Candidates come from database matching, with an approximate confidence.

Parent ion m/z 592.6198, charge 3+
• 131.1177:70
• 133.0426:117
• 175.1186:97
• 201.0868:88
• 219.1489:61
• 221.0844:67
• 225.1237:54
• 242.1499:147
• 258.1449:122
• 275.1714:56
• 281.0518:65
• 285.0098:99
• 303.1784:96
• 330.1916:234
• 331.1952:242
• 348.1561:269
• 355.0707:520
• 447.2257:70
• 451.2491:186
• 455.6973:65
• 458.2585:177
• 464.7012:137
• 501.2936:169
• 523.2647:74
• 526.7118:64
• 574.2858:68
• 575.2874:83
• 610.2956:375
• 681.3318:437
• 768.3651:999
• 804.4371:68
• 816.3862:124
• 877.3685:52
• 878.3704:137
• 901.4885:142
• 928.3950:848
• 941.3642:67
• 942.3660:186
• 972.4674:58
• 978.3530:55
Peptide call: (ac)-SETSETPTPPPHQTPK
Assignment confidence: 60%
Fragment annotation: y8^2 451.2491, y7 804.4371, y8 901.4885
Likely interfering peptide: SGLC(cam)SASNAYR, charge 2, m/z 593.27; its peaks: y1 175.1186, b3 258.1449, y4 523.2647, y5 610.2956, y6 681.3318, y7 768.3651, y8 928.3950

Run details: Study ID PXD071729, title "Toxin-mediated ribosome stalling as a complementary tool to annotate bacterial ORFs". Taxon: Mycobacterium tuberculosis H37Rv. The peptides come from proteins digested with trypsin. What were the spectra measured on? Orbitrap Eclipse.